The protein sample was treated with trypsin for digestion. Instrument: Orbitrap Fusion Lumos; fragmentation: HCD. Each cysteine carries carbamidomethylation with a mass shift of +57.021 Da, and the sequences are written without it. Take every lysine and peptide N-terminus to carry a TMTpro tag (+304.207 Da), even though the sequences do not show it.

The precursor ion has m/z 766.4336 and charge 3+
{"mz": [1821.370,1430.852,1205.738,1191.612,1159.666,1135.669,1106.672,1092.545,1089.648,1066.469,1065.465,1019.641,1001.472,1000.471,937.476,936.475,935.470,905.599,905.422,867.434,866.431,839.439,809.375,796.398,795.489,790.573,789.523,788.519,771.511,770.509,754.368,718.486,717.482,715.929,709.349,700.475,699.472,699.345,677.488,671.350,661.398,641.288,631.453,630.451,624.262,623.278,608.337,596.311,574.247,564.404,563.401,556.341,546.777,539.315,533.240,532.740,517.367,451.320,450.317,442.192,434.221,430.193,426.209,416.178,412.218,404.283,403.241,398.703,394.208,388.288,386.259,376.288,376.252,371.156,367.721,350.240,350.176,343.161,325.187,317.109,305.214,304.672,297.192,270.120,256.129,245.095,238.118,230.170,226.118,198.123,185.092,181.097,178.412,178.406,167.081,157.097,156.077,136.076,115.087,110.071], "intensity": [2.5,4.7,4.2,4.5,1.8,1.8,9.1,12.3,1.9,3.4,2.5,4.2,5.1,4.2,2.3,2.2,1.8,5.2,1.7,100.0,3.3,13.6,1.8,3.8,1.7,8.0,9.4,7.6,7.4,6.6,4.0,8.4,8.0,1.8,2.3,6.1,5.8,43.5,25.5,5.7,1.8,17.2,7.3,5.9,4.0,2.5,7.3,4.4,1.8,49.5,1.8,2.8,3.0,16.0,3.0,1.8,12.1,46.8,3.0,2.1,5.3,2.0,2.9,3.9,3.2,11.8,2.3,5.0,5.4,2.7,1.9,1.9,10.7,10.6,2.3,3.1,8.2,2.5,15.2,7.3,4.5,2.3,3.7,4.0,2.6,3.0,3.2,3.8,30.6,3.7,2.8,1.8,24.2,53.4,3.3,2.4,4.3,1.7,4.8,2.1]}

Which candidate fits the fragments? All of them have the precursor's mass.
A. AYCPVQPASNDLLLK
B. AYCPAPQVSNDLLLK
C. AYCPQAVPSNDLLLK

B, AYCPAPQVSNDLLLK.

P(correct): 99%
Peak annotations: 136.076: immonium Y; 198.123: int(PQ-CO); 226.118: int(PQ); 305.214: cleaved tag; 317.109: int(SND); 325.187: int(PQV); 343.161: int(NDL); 376.252: b1; 394.208: int(PAPQ); 412.218: int(PQVS); 416.178: int(VSND); 430.193: int(SNDL); 451.320: y1; 539.315: b2; 564.404: y2; 641.288: int(PQVSND); 671.350: a3; 677.488: y3; 699.345: b3; 715.929: y10^2; 790.573: y4; 796.398: b4; 839.439: a5; 867.434: b5; 905.599: y5; 1019.641: y6; 1089.648: y7-NH3; 1092.545: b7; 1106.672: y7; 1191.612: b8; 1205.738: y8; 1430.852: y10